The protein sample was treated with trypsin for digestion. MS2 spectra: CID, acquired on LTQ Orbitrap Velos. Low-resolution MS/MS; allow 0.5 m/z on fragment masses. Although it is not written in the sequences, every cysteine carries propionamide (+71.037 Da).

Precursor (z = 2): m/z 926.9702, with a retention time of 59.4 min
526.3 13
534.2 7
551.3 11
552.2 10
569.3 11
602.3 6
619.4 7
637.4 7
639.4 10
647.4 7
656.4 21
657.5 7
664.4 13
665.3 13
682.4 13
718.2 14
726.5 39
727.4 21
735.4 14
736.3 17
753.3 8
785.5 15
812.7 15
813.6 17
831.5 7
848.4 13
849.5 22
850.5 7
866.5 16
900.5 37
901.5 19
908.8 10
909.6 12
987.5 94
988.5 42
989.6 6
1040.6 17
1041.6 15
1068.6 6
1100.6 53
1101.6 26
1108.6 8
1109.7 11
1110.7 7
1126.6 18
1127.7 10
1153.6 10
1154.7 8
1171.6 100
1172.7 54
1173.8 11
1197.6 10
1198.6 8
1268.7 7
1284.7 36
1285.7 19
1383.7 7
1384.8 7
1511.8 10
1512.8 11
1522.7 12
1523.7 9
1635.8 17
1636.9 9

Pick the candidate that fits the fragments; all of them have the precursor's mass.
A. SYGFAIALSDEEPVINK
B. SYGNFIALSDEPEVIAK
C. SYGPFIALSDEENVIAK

B: SYGNFIALSDEPEVIAK.

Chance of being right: 99%
Annotation:
m/z 569.3: b5
m/z 639.4: y6-NH3
m/z 656.4: y6
m/z 657.5: y6 iso1
m/z 664.4: b6-H2O
m/z 665.3: b6-NH3
m/z 682.4: b6
m/z 735.4: b7-H2O
m/z 736.3: b7-NH3
m/z 753.3: b7
m/z 785.5: y7
m/z 848.4: b8-H2O
m/z 849.5: b8-NH3
m/z 850.5: b8-NH3 iso1
m/z 866.5: b8
m/z 900.5: y8
m/z 901.5: y8 iso1
m/z 987.5: y9
m/z 988.5: y9 iso1
m/z 1040.6: a10
m/z 1068.6: b10
m/z 1100.6: y10
m/z 1101.6: y10 iso1
m/z 1153.6: y11-H2O
m/z 1154.7: y11-H2O iso1
m/z 1171.6: y11
m/z 1172.7: y11 iso1
m/z 1197.6: b11
m/z 1198.6: b11 iso1
m/z 1284.7: y12
m/z 1285.7: y12 iso1
m/z 1522.7: b14
m/z 1523.7: b14 iso1
m/z 1635.8: b15
m/z 1636.9: b15 iso1